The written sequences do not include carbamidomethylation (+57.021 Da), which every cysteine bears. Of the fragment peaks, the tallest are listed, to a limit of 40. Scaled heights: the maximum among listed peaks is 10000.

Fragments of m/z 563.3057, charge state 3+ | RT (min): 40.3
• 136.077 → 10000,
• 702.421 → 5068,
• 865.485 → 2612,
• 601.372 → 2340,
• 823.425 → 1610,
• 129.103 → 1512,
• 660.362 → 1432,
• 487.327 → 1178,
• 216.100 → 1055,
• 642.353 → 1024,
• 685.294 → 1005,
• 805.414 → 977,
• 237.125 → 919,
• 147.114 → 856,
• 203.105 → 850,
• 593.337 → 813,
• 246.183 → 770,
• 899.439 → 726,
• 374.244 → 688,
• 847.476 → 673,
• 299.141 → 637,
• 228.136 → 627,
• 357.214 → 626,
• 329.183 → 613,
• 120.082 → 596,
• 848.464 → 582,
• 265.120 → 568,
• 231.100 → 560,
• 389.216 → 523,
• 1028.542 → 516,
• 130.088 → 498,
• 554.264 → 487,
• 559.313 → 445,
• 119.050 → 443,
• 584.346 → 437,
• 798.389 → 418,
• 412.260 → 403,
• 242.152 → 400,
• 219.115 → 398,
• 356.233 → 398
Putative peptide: TEKSLTYYTNLQVK
Reliability: almost certain
Chemical formula: C76H122N18O25
Calculated monoisotopic mass: 1686.8829 Da
Precursor error: +7.3 ppm
Backbone bonds with an ion: 10 of 13
Protein: Mechanosensitive cation channel TMEM63A (TMEM63A, O94886)
Protein positions: 279-292
Taxon: Homo sapiens
Precursor neutral mass: 1686.895 Da
Stretches of unproven order: T1-E2, K3-L5
Peak annotations:
m/z 129.10: y_1-H2O
m/z 130.09: y_1-NH3
m/z 136.08: imm Y
m/z 147.11: y_1
m/z 203.11: a_2
m/z 216.10: int TN
m/z 228.14: int NL
m/z 231.10: b_2
m/z 237.13: int TY-CO
m/z 242.15: int LQ
m/z 246.18: y_2
m/z 265.12: int TY
m/z 329.18: int TNL
m/z 356.23: y_3-H2O
m/z 357.21: y_3-NH3
m/z 374.24: y_3
m/z 487.33: y_4
m/z 559.31: b_5
m/z 584.35: y_5-NH3
m/z 601.37: y_5
m/z 642.35: b_6-H2O
m/z 660.36: b_6
m/z 702.42: y_6
m/z 805.41: b_7-H2O
m/z 823.43: b_7
m/z 847.48: y_7-H2O
m/z 848.46: y_7-NH3
m/z 865.49: y_7
m/z 1028.54: y_8

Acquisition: Sample species: Homo sapiens. Digestion: trypsin. Fragmented by HCD.